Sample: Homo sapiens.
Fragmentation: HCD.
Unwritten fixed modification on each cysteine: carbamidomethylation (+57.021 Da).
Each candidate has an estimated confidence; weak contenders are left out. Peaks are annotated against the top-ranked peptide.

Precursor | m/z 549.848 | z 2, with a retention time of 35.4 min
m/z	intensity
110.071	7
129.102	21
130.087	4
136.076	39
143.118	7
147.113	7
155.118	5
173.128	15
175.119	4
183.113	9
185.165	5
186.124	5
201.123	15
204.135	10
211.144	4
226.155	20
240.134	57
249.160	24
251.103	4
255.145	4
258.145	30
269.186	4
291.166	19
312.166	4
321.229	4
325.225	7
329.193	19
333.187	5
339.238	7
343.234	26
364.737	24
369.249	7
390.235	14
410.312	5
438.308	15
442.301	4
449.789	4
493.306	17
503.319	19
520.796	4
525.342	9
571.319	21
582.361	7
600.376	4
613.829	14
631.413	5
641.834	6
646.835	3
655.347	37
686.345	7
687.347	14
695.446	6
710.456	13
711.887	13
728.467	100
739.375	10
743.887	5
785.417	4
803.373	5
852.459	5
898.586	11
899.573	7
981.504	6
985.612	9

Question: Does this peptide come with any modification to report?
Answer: None.

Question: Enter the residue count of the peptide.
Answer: Length: 10 residues.

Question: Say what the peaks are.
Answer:
m/z 129.10: y1-H2O
m/z 130.09: y1-NH3
m/z 147.11: y1
m/z 186.12: y2-H2O
m/z 204.14: y2
m/z 291.17: y3
m/z 339.24: PKI internal
m/z 364.74: y7++
m/z 390.24: y4
m/z 438.31: PKIV internal
m/z 493.31: y9++
m/z 503.32: y5
m/z 525.34: PKIVS internal
m/z 582.36: PKIVSG internal
m/z 631.41: y6
m/z 710.46: y7-H2O
m/z 728.47: y7
m/z 985.61: y9

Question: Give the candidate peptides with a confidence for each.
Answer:
1. LRTPKIVSGK - good

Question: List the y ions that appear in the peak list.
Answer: y1, y2, y3, y4, y5, y6, y7 and y9.

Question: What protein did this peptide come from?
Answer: L-lactate dehydrogenase A chain (LDHA, P00338), residues 72 to 81.

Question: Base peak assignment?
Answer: The signal at m/z 728.467 corresponds to y7, namely the last 7 residues (PKIVSGK), charge 1+.

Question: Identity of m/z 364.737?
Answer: Assignment for m/z 364.737: y7++, i.e. the last 7 residues (PKIVSGK), charge 2+.